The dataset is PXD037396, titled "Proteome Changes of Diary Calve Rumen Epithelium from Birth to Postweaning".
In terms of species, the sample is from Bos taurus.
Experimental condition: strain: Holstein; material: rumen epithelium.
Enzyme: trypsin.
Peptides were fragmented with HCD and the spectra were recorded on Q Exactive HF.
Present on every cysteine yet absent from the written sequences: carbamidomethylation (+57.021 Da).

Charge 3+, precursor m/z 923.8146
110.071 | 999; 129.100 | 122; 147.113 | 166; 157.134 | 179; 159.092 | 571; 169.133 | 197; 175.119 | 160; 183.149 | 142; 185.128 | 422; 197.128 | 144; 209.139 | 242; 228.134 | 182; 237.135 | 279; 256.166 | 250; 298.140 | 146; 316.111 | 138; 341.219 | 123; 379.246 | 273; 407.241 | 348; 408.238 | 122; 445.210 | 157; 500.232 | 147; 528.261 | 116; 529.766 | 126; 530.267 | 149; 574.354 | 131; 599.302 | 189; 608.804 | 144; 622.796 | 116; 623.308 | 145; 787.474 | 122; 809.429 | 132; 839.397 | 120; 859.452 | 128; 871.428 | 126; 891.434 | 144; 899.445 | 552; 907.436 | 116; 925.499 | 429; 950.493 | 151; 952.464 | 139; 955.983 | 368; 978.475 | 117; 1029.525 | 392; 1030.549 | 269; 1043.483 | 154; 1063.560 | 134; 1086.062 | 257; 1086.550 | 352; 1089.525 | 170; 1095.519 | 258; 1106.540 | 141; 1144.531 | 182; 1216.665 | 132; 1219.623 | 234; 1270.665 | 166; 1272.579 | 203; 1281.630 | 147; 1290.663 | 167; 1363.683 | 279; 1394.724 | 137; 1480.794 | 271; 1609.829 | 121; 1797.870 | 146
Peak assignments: 147.113 -> y1; 978.475 -> y9; 1106.540 -> y10; 1219.623 -> y11; 1290.663 -> y12; 1797.870 -> y17; 899.445 -> y17^2+; 955.983 -> y18^2+; 1029.525 -> y19^2+; 1086.062 -> y20^2+; 185.128 -> b2; 256.166 -> b3; 500.232 -> b5; 599.302 -> b6; 859.452 -> b8; 129.100 -> y1-H2O; 1089.525 -> y10-NH3; 157.134 -> a2; 316.111 -> internal AED; 110.071 -> immonium H
Candidate: LAAEDVIFIGPDTHAIQAMGDKIESK (confidence 90%)
Monoisotopic mass: 2768.4055 Da | Explained intensity: 39% | Bonds covered: 12 of 25 | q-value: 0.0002 | Species: Bos taurus